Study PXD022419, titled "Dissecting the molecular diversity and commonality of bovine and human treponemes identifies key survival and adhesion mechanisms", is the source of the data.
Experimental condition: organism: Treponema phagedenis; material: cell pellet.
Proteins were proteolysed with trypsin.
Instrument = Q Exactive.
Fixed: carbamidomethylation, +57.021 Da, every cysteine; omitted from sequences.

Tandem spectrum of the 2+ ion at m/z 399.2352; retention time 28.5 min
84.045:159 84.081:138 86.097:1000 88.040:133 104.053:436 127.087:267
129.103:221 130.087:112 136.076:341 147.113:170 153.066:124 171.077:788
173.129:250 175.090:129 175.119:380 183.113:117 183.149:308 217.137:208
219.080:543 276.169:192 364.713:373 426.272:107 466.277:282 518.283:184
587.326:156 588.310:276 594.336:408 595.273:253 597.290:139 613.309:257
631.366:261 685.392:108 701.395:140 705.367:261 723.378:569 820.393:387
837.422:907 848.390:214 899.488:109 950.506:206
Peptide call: PINLQGR
Confidence: 90%
Modified residues: none
Mass error: +0.4 ppm
Explained intensity: 17%
Bonds covered: 2 of 6
Source protein: Ornithine carbamoyltransferase (argI, A0A0B7GUI7)
Position in protein: 2-8
Order taken from the database: P1-I2, N3-G6
Peak annotations:
84.045: Q-NH3 immonium
86.097: L/I immonium
175.119: y1
183.149: a2
587.326: y5
Looks chimeric with: DMLNEQYKR, charge 3, m/z 399.53; its peaks: y3 466.277, y4 594.336, y5 723.378, y6 837.422, y7 950.506